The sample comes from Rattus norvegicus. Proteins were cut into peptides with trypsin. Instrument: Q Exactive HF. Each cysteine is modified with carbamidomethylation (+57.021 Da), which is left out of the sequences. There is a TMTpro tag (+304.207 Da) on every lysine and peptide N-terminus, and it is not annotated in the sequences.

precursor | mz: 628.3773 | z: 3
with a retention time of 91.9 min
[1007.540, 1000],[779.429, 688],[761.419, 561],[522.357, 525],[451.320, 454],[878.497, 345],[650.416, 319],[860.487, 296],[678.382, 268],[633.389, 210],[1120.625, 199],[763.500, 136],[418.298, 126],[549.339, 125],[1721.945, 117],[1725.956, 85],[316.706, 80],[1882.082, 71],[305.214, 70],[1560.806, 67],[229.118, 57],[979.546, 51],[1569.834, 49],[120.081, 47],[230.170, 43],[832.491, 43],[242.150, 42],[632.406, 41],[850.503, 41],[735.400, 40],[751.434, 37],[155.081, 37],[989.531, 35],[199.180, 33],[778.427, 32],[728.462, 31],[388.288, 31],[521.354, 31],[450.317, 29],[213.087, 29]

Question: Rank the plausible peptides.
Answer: LMETVELLQAK
Conf.: very strong, 99%

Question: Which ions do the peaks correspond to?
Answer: 451.320 y1, 522.357 y2, 650.416 y3, 763.500 y4, 418.298 b1, 549.339 b2, 678.382 b3, 779.429 b4, 878.497 b5, 1007.540 b6, 1120.625 b7, 632.406 y3-H2O, 633.389 y3-NH3, 761.419 b4-H2O, 860.487 b5-H2O, 989.531 b6-H2O, 751.434 a4, 850.503 a5, 979.546 a6, 229.118 internal-VE, 242.150 internal-LQ, 305.214 tag ion

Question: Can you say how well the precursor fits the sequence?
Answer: The calculated m/z is 628.3771, so the error is +0.3 ppm.

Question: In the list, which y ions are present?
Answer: y1, y2, y3 and y4.

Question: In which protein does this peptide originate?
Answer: Dynactin subunit 2 (Dctn2, Q6AYH5), residues 258 to 268.